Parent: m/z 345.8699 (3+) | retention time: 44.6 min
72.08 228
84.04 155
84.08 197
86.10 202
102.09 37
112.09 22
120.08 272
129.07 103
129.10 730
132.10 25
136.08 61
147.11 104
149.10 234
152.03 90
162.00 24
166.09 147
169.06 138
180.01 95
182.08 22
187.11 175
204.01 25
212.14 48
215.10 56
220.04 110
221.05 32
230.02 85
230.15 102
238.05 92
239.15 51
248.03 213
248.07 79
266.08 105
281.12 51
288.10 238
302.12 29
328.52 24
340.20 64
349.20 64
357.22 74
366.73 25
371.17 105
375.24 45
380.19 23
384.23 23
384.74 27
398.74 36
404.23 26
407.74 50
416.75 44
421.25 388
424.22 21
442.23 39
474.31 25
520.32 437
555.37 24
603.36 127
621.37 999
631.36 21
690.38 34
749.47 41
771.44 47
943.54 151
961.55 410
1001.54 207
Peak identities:
* 166.09 = y1
* 421.25 = y3
* 520.32 = y4
* 621.37 = y5
* 749.47 = y6
* 375.24 = y6^2
* 771.44 = b7
* 404.23 = y3-NH3
* 603.36 = y5-H2O
* 366.73 = y6-NH3^2
* 416.75 = y7-H2O^2
* 961.55 = y8-NH3
* 169.06 = b2-NH3
* 340.20 = precursor-NH3^3
* 212.14 = int(TK-H2O)
* 230.15 = int(TK)
* 357.22 = int(TVR)
* 72.08 = V immonium
* 84.04 = Q-NH3 immonium
* 84.08 = K-NH3 immonium
* 112.09 = R-NH3 immonium
* 120.08 = F immonium
Best match: GQTKTVRVF, 99%
Mods: none; Calculated mass: 1034.5873 Da; Mass error: +0.6 ppm; Share of listed intensity explained: 51%; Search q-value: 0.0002; From protein: SWI/SNF-related matrix-associated actin-dependent regulator of chromatin subfamily A member 5 (SMARCA5, O60264); Position in protein: 597-605; Species: Homo sapiens; Neutral mass: 1034.588 Da; Order not fixed by the main ion series: G1-T3

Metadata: Biological source: Homo sapiens. Protease: none. Acquisition was done on orbitrap.